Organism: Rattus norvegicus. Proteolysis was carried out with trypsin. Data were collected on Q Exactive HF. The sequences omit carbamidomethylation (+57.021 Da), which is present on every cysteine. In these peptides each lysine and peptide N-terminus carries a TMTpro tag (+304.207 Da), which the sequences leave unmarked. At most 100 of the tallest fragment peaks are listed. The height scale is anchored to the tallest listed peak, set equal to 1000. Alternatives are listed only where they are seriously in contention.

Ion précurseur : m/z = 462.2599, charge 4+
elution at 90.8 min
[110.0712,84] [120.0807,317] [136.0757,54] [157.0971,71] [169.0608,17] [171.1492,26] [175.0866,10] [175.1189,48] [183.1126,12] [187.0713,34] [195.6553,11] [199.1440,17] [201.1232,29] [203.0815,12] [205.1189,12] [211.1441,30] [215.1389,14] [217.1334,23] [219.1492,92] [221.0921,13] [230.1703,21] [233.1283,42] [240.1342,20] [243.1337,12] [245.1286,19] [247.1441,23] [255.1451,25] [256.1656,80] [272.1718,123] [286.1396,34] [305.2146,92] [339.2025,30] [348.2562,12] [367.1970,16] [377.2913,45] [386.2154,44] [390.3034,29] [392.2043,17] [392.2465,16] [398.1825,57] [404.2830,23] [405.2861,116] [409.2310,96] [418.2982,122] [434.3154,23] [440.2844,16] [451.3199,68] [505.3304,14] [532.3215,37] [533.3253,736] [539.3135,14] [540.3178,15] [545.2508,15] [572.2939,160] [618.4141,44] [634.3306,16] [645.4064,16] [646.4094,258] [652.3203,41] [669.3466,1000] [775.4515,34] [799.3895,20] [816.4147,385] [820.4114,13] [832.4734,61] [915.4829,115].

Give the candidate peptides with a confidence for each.
LDLEGVVFPYHPR [99%]

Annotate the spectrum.
175.1189 y1; 272.1718 y2; 409.2310 y3; 205.1189 y3²⁺; 572.2939 y4; 669.3466 y5; 816.4147 y6; 915.4829 y7; 418.2982 b1; 533.3253 b2; 646.4094 b3; 775.4515 b4; 832.4734 b5; 255.1451 y2-NH3; 392.2043 y3-NH3; 652.3203 y5-NH3; 799.3895 y6-NH3; 390.3034 a1; 505.3304 a2; 618.4141 a3; 157.0971 GV internal; 169.0608 EG-H2O internal; 171.1492 VV-CO internal; 187.0713 EG internal; 199.1440 VV internal; 215.1389 LE-CO internal; 217.1334 FP-CO internal; 219.1492 VF-CO internal; 243.1337 LE internal; 245.1286 FP internal; 247.1441 VF internal; 256.1656 GVV internal; 286.1396 EGV internal; 398.1825 PYH internal; 545.2508 FPYH internal; 110.0712 H immonium; 120.0807 F immonium; 136.0757 Y immonium; 305.2146 whole tag

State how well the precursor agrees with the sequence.
Expected m/z 462.2600; deviation -0.3 ppm.

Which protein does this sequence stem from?
Hyaluronan and proteoglycan link protein 4 (Hapln4, A0ABK0LGA2), residues 268 to 280.

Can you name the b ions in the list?
b1, b2, b3, b4 and b5.

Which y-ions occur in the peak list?
y1, y2, y3, y4, y5, y6 and y7.